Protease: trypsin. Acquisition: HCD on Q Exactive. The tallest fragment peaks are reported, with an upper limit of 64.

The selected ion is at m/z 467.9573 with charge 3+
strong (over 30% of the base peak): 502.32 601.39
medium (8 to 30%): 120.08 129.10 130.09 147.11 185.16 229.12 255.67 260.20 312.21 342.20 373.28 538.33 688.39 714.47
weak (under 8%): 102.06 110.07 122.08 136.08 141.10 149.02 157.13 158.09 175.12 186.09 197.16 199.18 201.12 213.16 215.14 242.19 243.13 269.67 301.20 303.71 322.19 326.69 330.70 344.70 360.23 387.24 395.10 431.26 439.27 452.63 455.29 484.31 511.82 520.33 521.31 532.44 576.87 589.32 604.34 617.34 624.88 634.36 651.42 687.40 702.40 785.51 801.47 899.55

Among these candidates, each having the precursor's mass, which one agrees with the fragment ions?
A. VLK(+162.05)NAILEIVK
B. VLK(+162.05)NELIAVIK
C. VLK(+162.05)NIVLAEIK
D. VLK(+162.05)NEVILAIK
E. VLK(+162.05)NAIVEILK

E.

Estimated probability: 90%
Interpreted peaks: imm(E) at 102.06; y1-H2O at 129.10; y1-NH3 at 130.09; y1 at 147.11; int(NA-CO) at 158.09; a2 at 185.16; int(NA) at 186.09; int(VE-CO) at 201.12; b2 at 213.16; int(EI-CO) at 215.14; int(VE) at 229.12; y2-H2O at 242.19; int(EI) at 243.13; y2 at 260.20; y5^2+ at 301.20; int(IVE) at 342.20; b5^2+ at 344.70; y3 at 373.28; int(IVEI) at 455.29; y4-H2O at 484.31; y4 at 502.32; int(LK(+162.05)NA) at 589.32; y5 at 601.39; b5 at 688.39; y6 at 714.47; y7 at 785.51; b6 at 801.47; y8 at 899.55